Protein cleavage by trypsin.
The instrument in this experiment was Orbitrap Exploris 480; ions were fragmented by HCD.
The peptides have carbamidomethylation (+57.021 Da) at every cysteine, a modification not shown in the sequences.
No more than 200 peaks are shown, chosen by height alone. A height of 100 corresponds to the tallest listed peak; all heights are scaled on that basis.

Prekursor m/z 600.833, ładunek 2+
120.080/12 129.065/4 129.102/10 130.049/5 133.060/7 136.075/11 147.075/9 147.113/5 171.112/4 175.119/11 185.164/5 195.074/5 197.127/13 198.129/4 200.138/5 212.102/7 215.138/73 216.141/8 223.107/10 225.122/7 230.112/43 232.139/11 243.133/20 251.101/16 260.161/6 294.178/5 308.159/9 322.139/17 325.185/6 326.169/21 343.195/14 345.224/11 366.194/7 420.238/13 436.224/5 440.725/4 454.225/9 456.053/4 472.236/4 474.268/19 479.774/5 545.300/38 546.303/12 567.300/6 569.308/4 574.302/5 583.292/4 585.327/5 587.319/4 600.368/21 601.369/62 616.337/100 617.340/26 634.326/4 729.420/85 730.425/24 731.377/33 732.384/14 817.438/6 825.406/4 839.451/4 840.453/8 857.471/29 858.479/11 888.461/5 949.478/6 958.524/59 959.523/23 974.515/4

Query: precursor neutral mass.
Neutral mass: 1199.651 Da; formula: (m/z − 1.00728) × 2.

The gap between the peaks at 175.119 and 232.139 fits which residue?
The step is 57.020; glycine (G) has residue mass 57.021 and matches it.

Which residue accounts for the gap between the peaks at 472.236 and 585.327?
The peaks are 113.091 apart, matching leucine or isoleucine (L/I) with residue mass 113.084.

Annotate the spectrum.
171.11 internal LG, 175.12 y1+, 212.10 internal TQ-H2O, 215.14 a2+, 216.14 a2+ isotope, 225.12 b2-H2O+, 230.11 internal TQ, 232.14 y2+, 243.13 b2+, 325.19 internal ITQ-H2O, 326.17 b3-H2O+, 343.20 internal ITQ, 345.22 y3+, 420.24 y8-H2O++, 454.23 b4-H2O+, 472.24 b4+, 474.27 y4+, 479.77 y9++, 545.30 y5+, 546.30 y5+ isotope, 567.30 b5-H2O+, 585.33 b5+, 616.34 y6+, 617.34 y6+ isotope, 729.42 y7+, 730.43 y7+ isotope, 840.45 y8-NH3+, 857.47 y8+, 858.48 y8+ isotope, 958.52 y9+, 959.52 y9+ isotope

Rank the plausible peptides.
1. EITQLAAELGR	99%

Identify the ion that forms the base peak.
m/z: 616.337 | Ion: y6+ | Description: the last 6 residues (AAELGR), charge 1+